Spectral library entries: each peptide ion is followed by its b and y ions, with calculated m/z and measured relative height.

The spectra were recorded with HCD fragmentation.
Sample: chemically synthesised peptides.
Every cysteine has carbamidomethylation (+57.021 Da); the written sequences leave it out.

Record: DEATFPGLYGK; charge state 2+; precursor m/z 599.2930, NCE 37
147.113	5	y1
204.134	17	y2
245.077	90	b2
316.114	17	b3
317.682	6	y6^2
367.198	42	y3
391.216	1	y7^2
417.162	5	b4
480.282	9	y4
537.303	13	y5
634.356	100	y6
781.424	18	y7
882.472	8	y8
953.509	8	y9

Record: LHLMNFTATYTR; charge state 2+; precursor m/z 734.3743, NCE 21
251.150	100	b2
364.234	63	b3
495.275	15	b4
540.278	7	y4
609.303	8	y10^2
609.318	8	b5
611.315	6	y5
677.832	67	y11^2
712.362	27	y6
756.386	6	b6
857.434	6	b7
859.431	7	y7
973.474	40	y8
1104.514	52	y9
1217.598	98	y10

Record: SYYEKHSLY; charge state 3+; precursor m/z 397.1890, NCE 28
182.081	100	y1
251.103	16	b2
295.165	9	y2
324.179	3	y5^2
388.701	9	y6^2
404.685	9	b6^2
448.201	5	b7^2
470.232	98	y7^2
519.256	10	y4
551.764	24	y8^2
647.351	23	y5
776.394	22	y6
808.362	6	b6
895.394	3	b7
939.457	6	y7

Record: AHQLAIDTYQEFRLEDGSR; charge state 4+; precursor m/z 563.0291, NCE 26
209.103	7	b2
261.145	3	b5^2
317.687	2	b6^2
319.172	12	y3
337.162	7	b3
375.201	2	b7^2
412.870	3	y10^3
416.717	7	y7^2
425.725	8	b8^2
434.199	5	y4
450.246	14	b4
467.225	6	y11^3
490.251	22	y8^2
500.907	3	y12^3
507.256	1	b9^2
521.283	52	b5
554.773	48	y9^2
562.958	8	b14^3
618.802	100	y10^2
634.367	18	b6
676.326	3	y6
700.334	39	y11^2
749.394	13	b7
750.857	27	y12^2
808.371	42	y13^2
832.427	11	y7
850.442	14	b8
864.913	5	y14^2
1013.505	1	b9

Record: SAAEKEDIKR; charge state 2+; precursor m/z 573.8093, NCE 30
159.076	40	b2
175.119	52	y1
230.114	41	b3
303.214	4	y2
359.156	14	b4
394.735	21	y6^2
416.298	26	y3
459.256	24	y7^2
487.251	10	b5
494.775	100	y8^2
530.293	30	y9^2
531.325	22	y4
616.294	17	b6
660.367	64	y5
731.321	16	b7
788.462	59	y6
844.405	9	b8
917.505	35	y7
972.500	11	b9
988.542	32	y8

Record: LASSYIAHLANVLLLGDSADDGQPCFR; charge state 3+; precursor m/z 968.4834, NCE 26
175.119	5	y1
185.128	2	b2
272.160	1	b3
322.187	4	y2
482.218	2	y3
522.256	1	b5
571.304	15	b11^2
579.271	100	y4
620.838	37	b12^2
662.765	1	y12^2
677.380	32	b13^2
706.377	1	b7
707.329	5	y5
719.307	4	y13^2
733.922	18	b14^2
764.351	16	y6
775.849	2	y14^2
790.464	4	b15^2
818.975	2	b16^2
843.436	2	b8
876.488	1	b17^2
879.378	11	y7
920.004	2	b18^2
956.520	4	b9
974.465	1	y18^2
994.405	25	y8
1027.557	5	b10
1065.442	14	y9
1099.060	1	b22^2
1141.600	9	b11
1152.474	11	y10
1163.090	4	b23^2
1240.668	21	b12
1267.501	11	y11
1324.522	42	y12
1353.753	19	b13
1437.606	13	y13
1466.837	16	b14
1550.690	4	y14
1579.921	11	b15
1636.942	2	b16